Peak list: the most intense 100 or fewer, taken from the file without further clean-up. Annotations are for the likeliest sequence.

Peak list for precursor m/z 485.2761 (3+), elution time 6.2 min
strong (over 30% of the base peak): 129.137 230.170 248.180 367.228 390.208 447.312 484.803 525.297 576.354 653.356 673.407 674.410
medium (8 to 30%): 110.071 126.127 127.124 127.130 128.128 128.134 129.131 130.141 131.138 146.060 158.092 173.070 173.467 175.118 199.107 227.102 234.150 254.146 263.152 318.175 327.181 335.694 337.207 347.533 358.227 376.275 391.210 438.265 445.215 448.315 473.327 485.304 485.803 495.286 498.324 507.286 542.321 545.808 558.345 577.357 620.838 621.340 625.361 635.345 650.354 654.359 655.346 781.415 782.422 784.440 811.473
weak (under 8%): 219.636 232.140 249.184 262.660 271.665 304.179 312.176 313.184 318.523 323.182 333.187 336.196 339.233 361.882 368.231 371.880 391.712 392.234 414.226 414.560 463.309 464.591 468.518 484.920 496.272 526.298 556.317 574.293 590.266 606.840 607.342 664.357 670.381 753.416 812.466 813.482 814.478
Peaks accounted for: [(376.28, "y1 +K(tmt)"), (447.31, "y2 +A"), (576.35, "y3 +E"), (673.41, "y4 +P"), (337.21, "y4++"), (367.23, "b1 +(tmt)-H"), (438.27, "b2 +A"), (219.64, "b2++"), (525.30, "b3 +S"), (263.15, "b3++"), (653.36, "b4 +Q"), (327.18, "b4++"), (781.42, "b5 +Q"), (558.35, "y3-H2O"), (784.44, "y5-NH3"), (392.23, "y5-H2O++"), (507.29, "b3-H2O"), (254.15, "b3-H2O++"), (635.35, "b4-H2O"), (318.18, "b4-H2O++"), (339.23, "a1"), (625.36, "a4"), (753.42, "a5"), (199.11, "internal-PE-CO"), (227.10, "internal-PE"), (110.07, "imm. H"), (230.17, "tag ion"), (126.13, "reporter"), (127.12, "reporter"), (127.13, "reporter"), (128.13, "reporter"), (128.13, "reporter"), (129.13, "reporter"), (129.14, "reporter"), (130.14, "reporter"), (131.14, "reporter"), (368.23, "b1 isotope"), (448.32, "y2 isotope"), (526.30, "b3 isotope"), (577.36, "y3 isotope"), (654.36, "b4 isotope"), (674.41, "y4 isotope"), (782.42, "b5 isotope")]
Putative IDs:
1) (tmt)-HASQQPEAK(tmt), probability 0.99
Modified residues: a TMT 6/10/11-plex tag on the N-terminus and a TMT 6/10/11-plex tag on K9
Formula: C57[13C]8H106N16[15N]2O19
Monoisotopic mass: 1452.8091 Da
Measured neutral mass: 1452.806 Da

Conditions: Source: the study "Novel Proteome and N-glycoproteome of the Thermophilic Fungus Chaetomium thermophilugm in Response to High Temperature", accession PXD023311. The specimen is from Thermochaetoides thermophila. Conditions of this sample: strain: CGMCC 3.17990; material: mycelium; medium: CCM medium; time: 3 days growth; temperature: 30, 50 and 55 °C mixed in one TMT set; fraction: 11. The digesting enzyme was trypsin. MS2 spectra: HCD, acquired on Q Exactive Plus.